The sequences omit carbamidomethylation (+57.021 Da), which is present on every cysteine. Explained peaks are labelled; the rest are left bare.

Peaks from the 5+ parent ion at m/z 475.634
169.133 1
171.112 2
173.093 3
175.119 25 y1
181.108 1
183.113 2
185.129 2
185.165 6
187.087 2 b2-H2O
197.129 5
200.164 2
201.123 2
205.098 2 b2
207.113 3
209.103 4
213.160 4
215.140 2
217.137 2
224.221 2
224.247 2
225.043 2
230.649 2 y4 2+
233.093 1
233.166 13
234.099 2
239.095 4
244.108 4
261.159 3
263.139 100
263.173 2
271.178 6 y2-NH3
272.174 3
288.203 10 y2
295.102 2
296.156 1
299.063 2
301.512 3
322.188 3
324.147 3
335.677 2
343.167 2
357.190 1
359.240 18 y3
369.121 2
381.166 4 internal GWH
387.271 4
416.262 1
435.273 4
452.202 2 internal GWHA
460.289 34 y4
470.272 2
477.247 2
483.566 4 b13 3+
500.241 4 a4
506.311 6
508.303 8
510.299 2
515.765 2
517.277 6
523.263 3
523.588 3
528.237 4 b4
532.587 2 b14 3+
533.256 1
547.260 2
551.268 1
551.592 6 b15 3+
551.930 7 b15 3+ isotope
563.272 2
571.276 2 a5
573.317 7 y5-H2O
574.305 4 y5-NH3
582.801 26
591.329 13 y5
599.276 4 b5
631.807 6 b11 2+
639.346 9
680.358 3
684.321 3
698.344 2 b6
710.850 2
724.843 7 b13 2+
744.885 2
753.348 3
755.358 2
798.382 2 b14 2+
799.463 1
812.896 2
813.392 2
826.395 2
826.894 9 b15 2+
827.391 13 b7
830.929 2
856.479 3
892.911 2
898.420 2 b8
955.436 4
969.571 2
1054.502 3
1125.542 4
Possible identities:
#1 FGWHAVEAAHRGEFGMMTALR (99%)
Mods: none | Chemical formula: C106H156N32O27S2 | Monoisotopic mass: 2373.1259 Da | Intensity explained: 38% | From protein: ATP-dependent 6-phosphofructokinase (pfkA, A0ABY6IBV3) | Residues: 290-310 | Organism: Streptomyces peucetius | Neutral mass: 2373.134 Da | Order taken from the database: F1-G2, W3-H4, A9-R11, G12-E13

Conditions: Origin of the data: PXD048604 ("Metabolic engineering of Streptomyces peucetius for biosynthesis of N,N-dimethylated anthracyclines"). Material from Streptomyces peucetius subsp. caesius was analysed. The enzyme used for digestion was trypsin. Spectra from Q Exactive HF, fragmentation method HCD.